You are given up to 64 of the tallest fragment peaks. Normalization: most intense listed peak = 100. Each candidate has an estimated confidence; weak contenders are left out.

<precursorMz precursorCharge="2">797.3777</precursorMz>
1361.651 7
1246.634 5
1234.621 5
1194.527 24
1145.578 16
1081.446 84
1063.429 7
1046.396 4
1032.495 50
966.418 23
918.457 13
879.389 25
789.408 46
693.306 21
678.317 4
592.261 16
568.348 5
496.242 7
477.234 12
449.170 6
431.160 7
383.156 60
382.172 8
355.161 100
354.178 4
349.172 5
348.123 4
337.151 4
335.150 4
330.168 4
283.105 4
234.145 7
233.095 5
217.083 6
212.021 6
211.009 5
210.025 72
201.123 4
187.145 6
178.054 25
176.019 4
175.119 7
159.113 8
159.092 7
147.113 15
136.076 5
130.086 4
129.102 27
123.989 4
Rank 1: MTDTINEPIMLC[Carbamidomethyl]R
How sure: 0.99
Molecular formula: C65H112N18O22S3
Monoisotopic mass: 1592.7361 Da
Precursor error: +3.0 ppm
Matched intensity: 22%
Backbone bonds with an ion: 8 of 12
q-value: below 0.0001
Protein's organism: Drosophila melanogaster
Measured neutral mass: 1592.741 Da
Residues the ladder does not order: M1-T2, P8-L11
Fragment matches:
1361.651 7 (y11)
1246.634 5 (y10)
1234.621 5 (?)
1194.527 24 (?)
1145.578 16 (y9)
1081.446 84 (?)
1063.429 7 (?)
1046.396 4 (?)
1032.495 50 (y8)
966.418 23 (?)
918.457 13 (y7)
879.389 25 (?)
789.408 46 (y6)
693.306 21 (?)
678.317 4 (?)
592.261 16 (?)
568.348 5 (?)
496.242 7 (?)
477.234 12 (?)
449.170 6 (b4)
431.160 7 (b4-H2O)
383.156 60 (?)
382.172 8 (?)
355.161 100 (?)
354.178 4 (?)
349.172 5 (?)
348.123 4 (b3)
337.151 4 (?)
335.150 4 (y2)
330.168 4 (int(DTI))
283.105 4 (?)
234.145 7 (?)
233.095 5 (b2)
217.083 6 (?)
212.021 6 (?)
211.009 5 (?)
210.025 72 (?)
201.123 4 (?)
187.145 6 (?)
178.054 25 (?)
176.019 4 (?)
175.119 7 (y1)
159.113 8 (?)
159.092 7 (?)
147.113 15 (?)
136.076 5 (?)
130.086 4 (?)
129.102 27 (?)
123.989 4 (?)

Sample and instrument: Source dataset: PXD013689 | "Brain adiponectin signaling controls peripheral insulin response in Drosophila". Organism(s): Drosophila melanogaster. Digest: trypsin. Spectra were acquired on Q Exactive.